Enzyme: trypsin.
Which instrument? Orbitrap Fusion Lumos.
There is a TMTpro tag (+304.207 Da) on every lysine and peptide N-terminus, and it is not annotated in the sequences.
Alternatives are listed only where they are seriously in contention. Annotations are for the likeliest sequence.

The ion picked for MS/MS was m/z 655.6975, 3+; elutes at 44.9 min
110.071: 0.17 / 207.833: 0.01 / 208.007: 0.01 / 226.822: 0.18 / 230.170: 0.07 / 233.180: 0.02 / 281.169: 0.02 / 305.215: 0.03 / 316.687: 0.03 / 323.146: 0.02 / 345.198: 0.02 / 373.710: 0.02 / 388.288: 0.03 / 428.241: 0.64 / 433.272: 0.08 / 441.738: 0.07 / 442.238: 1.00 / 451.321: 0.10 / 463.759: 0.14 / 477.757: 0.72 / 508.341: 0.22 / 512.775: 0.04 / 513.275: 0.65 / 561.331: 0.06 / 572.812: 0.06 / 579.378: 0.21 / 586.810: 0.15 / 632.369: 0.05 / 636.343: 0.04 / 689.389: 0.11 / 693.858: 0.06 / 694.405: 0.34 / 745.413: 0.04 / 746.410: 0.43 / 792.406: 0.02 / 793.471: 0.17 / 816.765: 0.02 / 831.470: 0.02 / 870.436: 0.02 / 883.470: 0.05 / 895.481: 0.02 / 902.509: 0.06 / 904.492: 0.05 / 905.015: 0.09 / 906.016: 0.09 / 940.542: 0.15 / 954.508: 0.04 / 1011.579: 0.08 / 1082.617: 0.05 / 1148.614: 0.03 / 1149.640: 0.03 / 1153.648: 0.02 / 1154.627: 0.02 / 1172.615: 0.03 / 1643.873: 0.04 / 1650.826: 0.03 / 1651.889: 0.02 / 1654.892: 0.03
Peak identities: [(451.321, "y1+ +K"), (508.341, "y2+ +G"), (579.378, "y3+ +A"), (694.405, "y4+ +D"), (793.471, "y5+ +V"), (940.542, "y6+ +F"), (1011.579, "y7+ +A"), (1082.617, "y8+ +A"), (433.272, "b1+ +Q"), (561.331, "b2+ +Q"), (632.369, "b3+ +A"), (689.389, "b4+ +G"), (746.410, "b5+ +G"), (883.470, "b6+ +H"), (442.238, "b6++"), (954.508, "b7+ +A"), (477.757, "b7++"), (513.275, "b8++ +A"), (1172.615, "b9+ +F"), (586.810, "b9++"), (636.343, "b10++ +V"), (693.858, "b11++ +D"), (323.146, "int(AGGH)"), (110.071, "immonium H"), (305.215, "tag ion")]
Ranking:
1) QQAGGHAAFVDAGK 0.99
Precursor mass error: -0.9 ppm; Explained intensity: 71%; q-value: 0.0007; Observed mass: 1964.071 Da; Termini: one end was not made by the enzyme